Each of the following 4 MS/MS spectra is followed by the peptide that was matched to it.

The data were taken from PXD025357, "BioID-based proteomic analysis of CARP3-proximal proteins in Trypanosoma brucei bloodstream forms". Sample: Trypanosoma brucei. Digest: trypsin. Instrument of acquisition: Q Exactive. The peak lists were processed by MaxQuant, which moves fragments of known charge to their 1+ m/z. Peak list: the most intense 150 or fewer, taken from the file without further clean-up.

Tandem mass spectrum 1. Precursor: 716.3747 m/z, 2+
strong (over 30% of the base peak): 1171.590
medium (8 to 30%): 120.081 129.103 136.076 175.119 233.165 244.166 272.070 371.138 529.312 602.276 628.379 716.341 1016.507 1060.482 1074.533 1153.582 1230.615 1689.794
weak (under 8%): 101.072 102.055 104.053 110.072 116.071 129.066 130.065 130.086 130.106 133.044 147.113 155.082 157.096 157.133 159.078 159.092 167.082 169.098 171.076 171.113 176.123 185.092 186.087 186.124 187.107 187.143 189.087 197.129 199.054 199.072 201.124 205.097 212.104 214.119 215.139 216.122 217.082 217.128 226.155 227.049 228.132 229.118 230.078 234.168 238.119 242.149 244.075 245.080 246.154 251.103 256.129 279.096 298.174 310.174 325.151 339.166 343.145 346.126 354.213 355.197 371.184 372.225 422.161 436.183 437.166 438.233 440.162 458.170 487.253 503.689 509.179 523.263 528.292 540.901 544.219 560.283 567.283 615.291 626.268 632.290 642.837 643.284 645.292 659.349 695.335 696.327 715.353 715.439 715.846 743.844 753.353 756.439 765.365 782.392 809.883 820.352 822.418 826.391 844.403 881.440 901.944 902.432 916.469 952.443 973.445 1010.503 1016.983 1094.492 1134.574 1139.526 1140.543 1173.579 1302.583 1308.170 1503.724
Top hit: FLPGTC(+57.02)QVPSAVR (confidence 99%)
Bond coverage: 8 of 12; Organism: Trypanosoma brucei
Peak identities:
| m/z | ion |
|---|---|
| 1171.590 | y11 |
| 529.312 | y5 |
| 1153.582 | y11-H2O |
| 120.081 | immonium F |
| 175.119 | y1 |
| 233.165 | a2 |
| 628.379 | y6 |
| 1074.533 | y10 |
| 916.469 | y8 |
| 756.439 | y7 |
| 155.082 | PG internal |
| 643.284 | PGTC(+57.02)QV internal |
| 256.129 | PGT internal |
| 185.092 | PS internal |
| 355.197 | VPSA internal |
| 171.113 | AV internal |
| 101.072 | immonium Q |
| 544.219 | PGTC(+57.02)Q internal |
| 228.132 | QV internal |
| 197.129 | VP internal |
| 238.119 | PGT-H2O internal |
| 176.123 | y1 iso1 |
| 159.078 | GT internal |
| 642.837 | y12++ |
| 1140.543 | b11-H2O |
| 234.168 | a2 iso1 |
| 133.044 | immonium C(cam) |
| 167.082 | PS-H2O internal |
| 157.096 | PS-CO internal |

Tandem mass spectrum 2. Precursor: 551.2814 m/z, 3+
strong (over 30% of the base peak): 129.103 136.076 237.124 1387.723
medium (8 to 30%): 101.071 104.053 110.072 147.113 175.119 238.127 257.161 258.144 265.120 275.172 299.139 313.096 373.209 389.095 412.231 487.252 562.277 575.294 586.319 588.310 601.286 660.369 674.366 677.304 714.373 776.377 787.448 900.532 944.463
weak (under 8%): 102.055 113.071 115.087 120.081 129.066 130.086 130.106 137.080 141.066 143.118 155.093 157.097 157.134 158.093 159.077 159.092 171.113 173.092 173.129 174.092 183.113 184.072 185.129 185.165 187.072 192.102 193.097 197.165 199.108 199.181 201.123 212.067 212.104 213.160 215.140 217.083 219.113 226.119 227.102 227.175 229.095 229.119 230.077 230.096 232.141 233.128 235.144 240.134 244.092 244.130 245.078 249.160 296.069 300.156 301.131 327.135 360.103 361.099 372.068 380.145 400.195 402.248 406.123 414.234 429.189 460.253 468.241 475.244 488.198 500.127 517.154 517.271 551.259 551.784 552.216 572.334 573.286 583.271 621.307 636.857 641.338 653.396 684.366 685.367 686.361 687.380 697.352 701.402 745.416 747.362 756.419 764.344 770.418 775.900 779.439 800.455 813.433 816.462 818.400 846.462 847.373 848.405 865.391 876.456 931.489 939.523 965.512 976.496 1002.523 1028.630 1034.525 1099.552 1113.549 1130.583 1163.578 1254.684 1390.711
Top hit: TYDEDKLLVYHQK (confidence 99%)
Bond coverage: 12 of 12; Organism: Trypanosoma brucei
Peak identities:
| m/z | ion |
|---|---|
| 237.124 | a2 |
| 136.076 | immonium Y |
| 129.103 | y1-H2O |
| 1387.723 | y11 |
| 787.448 | y6 |
| 674.366 | y5 |
| 575.294 | y4 |
| 110.072 | immonium H |
| 900.532 | y7 |
| 412.231 | y3 |
| 147.113 | y1 |
| 265.120 | b2 |
| 258.144 | y2-NH3 |
| 238.127 | a2 iso1 |
| 101.071 | immonium Q |
| 275.172 | y2 |
| 257.161 | y2-H2O |
| 244.130 | DK internal |
| 130.086 | y1-NH3 |
| 301.131 | YH internal |
| 102.055 | immonium E |
| 775.900 | y12++ |
| 865.391 | b7 |
| 1028.630 | y8 |
| 245.078 | DE internal |
| 185.165 | LV-CO internal |
| 685.367 | y11-H2O++ |
| 217.083 | DE-CO internal |
| 199.181 | LL-CO internal |
| 137.080 | immonium Y iso1 |
| 847.373 | b7-H2O |
| 429.189 | YHQ internal |
| 572.334 | y9++ |
| 1254.684 | y10-H2O |
| 636.857 | y10++ |
| 770.418 | y6-NH3 |
| 380.145 | b3 |
| 360.103 | DED internal |
| 488.198 | DEDK internal |
| 130.106 | y1-H2O iso1 |
| 213.160 | LV internal |
| 227.175 | LL internal |

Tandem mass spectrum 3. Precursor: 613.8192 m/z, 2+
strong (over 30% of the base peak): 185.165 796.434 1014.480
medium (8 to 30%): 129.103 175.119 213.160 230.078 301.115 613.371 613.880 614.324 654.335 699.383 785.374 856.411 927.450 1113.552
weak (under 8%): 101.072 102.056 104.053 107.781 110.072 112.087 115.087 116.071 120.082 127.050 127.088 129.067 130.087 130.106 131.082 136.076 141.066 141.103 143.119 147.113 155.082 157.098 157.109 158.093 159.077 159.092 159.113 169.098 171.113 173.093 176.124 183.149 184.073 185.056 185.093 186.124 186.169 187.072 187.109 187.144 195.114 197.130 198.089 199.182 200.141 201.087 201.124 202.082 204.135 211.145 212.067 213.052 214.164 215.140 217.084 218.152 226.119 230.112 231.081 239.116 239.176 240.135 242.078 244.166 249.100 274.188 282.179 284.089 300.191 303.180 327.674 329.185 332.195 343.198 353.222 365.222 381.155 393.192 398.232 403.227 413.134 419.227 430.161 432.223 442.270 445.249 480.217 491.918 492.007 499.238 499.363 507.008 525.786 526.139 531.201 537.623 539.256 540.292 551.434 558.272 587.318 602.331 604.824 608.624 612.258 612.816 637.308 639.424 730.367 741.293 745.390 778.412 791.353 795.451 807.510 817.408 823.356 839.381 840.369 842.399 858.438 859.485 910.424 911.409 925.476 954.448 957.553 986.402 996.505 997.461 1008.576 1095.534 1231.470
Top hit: IVSAAMNHEVR (confidence 99%)
Bond coverage: 10 of 10; Organism: Trypanosoma brucei
Peak identities:
| m/z | ion |
|---|---|
| 1014.480 | y9 |
| 185.165 | a2 |
| 856.411 | y7 |
| 927.450 | y8 |
| 213.160 | b2 |
| 1113.552 | y10 |
| 785.374 | y6 |
| 654.335 | y5 |
| 175.119 | y1 |
| 274.188 | y2 |
| 997.461 | y9-NH3 |
| 540.292 | y4 |
| 159.077 | SA internal |
| 110.072 | immonium H |
| 230.112 | SAA internal |
| 300.191 | b3 |
| 186.169 | a2 iso1 |
| 282.179 | b3-H2O |
| 131.082 | SA-CO internal |
| 169.098 | VS-H2O internal |
| 403.227 | y3 |
| 187.109 | VS internal |
| 102.056 | immonium E |
| 353.222 | b4-H2O |
| 499.238 | y9-NH3++ |
| 329.185 | VSAA internal |
| 214.164 | b2 iso1 |
| 159.113 | VS-CO internal |
| 393.192 | y6++ |
| 1095.534 | y10-H2O |
| 910.424 | y8-NH3 |
| 637.308 | y5-NH3 |
| 104.053 | immonium M |
| 112.087 | immonium R-NH3 |
| 327.674 | y5++ |
| 442.270 | b5 |
| 158.093 | y1-NH3 |
| 839.381 | y7-NH3 |
| 176.124 | y1 iso1 |
| 157.109 | y1-H2O |
| 141.066 | SA-H2O internal |
| 381.155 | NHE internal |

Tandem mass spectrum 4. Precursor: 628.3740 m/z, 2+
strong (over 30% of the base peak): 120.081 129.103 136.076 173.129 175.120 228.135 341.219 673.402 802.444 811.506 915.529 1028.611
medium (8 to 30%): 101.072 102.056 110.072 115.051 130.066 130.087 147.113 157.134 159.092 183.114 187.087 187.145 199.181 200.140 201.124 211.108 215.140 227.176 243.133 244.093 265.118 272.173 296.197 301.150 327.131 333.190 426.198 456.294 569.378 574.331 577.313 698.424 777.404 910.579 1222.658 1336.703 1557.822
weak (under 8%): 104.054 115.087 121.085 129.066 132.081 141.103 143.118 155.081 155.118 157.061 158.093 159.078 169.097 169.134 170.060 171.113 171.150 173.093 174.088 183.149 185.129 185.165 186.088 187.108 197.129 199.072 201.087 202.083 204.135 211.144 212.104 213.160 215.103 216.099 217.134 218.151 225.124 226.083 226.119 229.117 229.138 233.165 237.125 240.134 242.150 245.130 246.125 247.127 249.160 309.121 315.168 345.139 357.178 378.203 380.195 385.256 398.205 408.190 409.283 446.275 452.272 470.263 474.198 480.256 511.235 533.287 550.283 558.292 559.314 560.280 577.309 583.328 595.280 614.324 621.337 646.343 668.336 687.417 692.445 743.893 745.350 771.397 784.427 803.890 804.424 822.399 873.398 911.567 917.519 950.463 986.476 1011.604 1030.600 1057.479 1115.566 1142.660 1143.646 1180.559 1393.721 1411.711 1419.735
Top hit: INLLEVQIASR (confidence 99%)
Bond coverage: 9 of 10; Organism: Trypanosoma brucei
Peak identities:
| m/z | ion |
|---|---|
| 228.135 | b2 |
| 802.444 | y7 |
| 915.529 | y8 |
| 1028.611 | y9 |
| 673.402 | y6 |
| 341.219 | b3 |
| 175.120 | y1 |
| 574.331 | y5 |
| 200.140 | a2 |
| 102.056 | immonium E |
| 211.108 | b2-NH3 |
| 333.190 | y3 |
| 101.072 | immonium Q |
| 446.275 | y4 |
| 1142.660 | y10 |
| 158.093 | y1-NH3 |
| 470.263 | NLLE internal |
| 357.178 | EVQ internal |
| 229.138 | b2 iso1 |
| 784.427 | y7-H2O |